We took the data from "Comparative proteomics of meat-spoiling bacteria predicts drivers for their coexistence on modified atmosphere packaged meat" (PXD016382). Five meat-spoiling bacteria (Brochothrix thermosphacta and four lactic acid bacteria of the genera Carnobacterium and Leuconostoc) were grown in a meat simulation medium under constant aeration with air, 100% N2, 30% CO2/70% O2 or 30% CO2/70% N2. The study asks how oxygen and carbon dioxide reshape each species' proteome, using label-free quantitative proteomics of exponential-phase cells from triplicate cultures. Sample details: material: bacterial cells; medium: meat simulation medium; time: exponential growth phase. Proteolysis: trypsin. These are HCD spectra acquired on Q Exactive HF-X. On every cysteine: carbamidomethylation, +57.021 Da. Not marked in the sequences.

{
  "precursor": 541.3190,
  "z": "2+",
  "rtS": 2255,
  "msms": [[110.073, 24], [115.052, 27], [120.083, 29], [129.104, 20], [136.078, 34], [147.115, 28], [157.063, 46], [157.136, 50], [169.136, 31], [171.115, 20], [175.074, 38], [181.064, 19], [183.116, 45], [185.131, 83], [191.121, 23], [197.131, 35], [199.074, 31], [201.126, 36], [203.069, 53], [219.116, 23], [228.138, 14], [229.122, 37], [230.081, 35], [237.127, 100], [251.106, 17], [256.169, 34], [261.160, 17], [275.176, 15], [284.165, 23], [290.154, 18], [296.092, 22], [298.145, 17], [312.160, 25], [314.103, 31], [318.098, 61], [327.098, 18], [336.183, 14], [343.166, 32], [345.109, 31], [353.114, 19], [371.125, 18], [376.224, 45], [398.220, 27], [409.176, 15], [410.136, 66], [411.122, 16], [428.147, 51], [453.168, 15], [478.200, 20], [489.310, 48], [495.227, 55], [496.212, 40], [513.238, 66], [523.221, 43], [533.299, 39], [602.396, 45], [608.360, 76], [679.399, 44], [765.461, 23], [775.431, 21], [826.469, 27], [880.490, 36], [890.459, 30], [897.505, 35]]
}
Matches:
1. LAAFAPLHNK 0.99
Intensity explained: 24% | Bonds covered: 7 of 9 | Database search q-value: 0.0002 | Species: Brochothrix thermosphacta
Interpreted peaks:
imm H: 110.07
imm F: 120.08
y1-H2O: 129.10
y1: 147.12
a2: 157.14
b2: 185.13
b3: 256.17
y2: 261.16
int AAF: 290.15
y3: 398.22
y5: 608.36
y6: 679.40
y7: 826.47
y8: 897.51
Probable co-eluting peptide: SDDYILTQK (2+, m/z 541.78): b2 203.07, y2 275.18, b3 318.10, y3 376.22, y4 489.31, y5 602.40, y6 765.46, y7 880.49